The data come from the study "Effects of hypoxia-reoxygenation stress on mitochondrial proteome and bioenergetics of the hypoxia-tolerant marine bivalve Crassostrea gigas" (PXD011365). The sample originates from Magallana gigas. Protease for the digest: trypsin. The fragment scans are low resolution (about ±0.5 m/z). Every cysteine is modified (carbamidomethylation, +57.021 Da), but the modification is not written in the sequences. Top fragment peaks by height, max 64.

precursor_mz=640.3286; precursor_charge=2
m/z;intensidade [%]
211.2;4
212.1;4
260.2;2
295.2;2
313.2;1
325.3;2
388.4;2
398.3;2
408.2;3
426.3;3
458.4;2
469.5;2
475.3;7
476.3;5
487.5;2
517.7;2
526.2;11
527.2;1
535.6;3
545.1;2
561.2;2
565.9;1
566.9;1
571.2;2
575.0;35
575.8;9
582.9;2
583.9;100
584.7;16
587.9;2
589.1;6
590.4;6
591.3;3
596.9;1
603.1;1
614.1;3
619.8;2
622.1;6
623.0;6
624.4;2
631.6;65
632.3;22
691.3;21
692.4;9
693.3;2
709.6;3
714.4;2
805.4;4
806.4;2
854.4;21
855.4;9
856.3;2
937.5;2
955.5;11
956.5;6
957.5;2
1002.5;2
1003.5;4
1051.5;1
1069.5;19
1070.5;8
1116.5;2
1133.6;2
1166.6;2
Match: LPNTYTDNTLK
Conf.: almost certain, 99%
Formula: C56H90N14O20
Bond coverage: 7 of 10
Measured neutral mass: 1278.643 Da
Residues whose order the peaks leave open: T6-D7, N8-T9, L10-K11
Matched peaks:
ion	m/z
y_2	260.2
y_4	475.3
y_6	691.3
y_7	854.4
y_8	955.5
y_9	1069.5
y_10²⁺	583.9
b_2	211.2
b_4	426.3
b_7	805.4
y_9-H2O²⁺	526.2
y_10-H2O²⁺	575.0
b_4-H2O	408.2
b_9-NH3	1003.5
b_10-NH3	1116.5
a_4	398.3
p-H2O²⁺	631.6
y_6 M+1	692.4
b_7 M+1	806.4
y_7 M+1	855.4
y_8 M+1	956.5
y_9 M+1	1070.5